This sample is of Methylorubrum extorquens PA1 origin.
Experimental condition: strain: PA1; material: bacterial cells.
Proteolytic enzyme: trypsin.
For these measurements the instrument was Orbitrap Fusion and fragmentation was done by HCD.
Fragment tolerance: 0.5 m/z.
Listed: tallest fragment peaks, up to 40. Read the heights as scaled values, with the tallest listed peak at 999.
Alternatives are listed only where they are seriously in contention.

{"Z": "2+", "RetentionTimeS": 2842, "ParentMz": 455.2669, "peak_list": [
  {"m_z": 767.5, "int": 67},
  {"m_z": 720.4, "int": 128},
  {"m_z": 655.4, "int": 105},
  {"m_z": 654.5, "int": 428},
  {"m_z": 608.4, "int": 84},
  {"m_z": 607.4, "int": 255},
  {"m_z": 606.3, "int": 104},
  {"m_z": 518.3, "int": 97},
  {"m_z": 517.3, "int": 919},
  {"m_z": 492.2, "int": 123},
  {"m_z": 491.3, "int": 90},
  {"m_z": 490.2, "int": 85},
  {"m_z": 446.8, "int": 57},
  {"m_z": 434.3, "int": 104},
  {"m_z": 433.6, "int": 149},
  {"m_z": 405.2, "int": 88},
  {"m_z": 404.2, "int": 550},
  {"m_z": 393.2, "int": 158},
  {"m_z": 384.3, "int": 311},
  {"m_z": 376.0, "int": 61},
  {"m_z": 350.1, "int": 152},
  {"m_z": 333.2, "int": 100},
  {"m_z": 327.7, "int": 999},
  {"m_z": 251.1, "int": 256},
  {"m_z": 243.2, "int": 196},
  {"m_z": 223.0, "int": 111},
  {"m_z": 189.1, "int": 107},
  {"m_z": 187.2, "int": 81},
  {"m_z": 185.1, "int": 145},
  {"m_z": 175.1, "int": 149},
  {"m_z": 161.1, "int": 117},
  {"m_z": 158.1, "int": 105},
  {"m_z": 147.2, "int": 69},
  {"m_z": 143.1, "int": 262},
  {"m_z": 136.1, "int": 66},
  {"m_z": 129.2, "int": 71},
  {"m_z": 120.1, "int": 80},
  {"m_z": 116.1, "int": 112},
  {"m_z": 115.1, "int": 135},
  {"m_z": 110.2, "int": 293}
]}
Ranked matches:
1. [+43.0058]-VIHLAASR (confidence 90%)
Modified residues: carbamylation on the N-terminus | Formula: C39H68N14O11 | Theoretical neutral mass: 908.5192 Da | Share of listed intensity explained: 59% | Bond coverage: 6 of 7 | Neutral mass: 908.519 Da | Order not fixed by the main ion series: A6-S7
Interpreted peaks: 175.1 -> y1, 333.2 -> y3, 404.2 -> y4, 517.3 -> y5, 654.5 -> y6, 327.7 -> y6²⁺, 767.5 -> y7, 384.3 -> y7²⁺, 143.1 -> b1, 393.2 -> b3, 158.1 -> y1-NH3, 115.1 -> a1, 405.2 -> y4+i, 518.3 -> y5+i, 655.4 -> y6+i